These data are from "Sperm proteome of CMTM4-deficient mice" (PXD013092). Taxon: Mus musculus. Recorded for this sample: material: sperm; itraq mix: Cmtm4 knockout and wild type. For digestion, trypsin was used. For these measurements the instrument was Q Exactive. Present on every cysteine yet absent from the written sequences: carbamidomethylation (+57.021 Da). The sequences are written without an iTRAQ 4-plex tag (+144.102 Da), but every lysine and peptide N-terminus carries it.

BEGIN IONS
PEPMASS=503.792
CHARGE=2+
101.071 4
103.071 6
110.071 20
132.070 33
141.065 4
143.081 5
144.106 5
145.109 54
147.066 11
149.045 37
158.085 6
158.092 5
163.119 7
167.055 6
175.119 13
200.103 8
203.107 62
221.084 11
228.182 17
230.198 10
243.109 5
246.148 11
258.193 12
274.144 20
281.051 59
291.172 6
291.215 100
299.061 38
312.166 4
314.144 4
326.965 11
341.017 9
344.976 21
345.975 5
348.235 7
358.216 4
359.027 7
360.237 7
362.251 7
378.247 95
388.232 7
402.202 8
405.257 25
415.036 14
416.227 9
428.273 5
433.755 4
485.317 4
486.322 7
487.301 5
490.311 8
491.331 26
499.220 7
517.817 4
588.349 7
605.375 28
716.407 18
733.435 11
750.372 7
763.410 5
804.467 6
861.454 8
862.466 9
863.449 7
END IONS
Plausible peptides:
1. VSADGAAK [likely]
Measured neutral mass: 1005.569 Da
Ion assignments:
y1: 291.215
y2: 362.251
y4: 490.311
y7: 763.410
whole tag: 145.109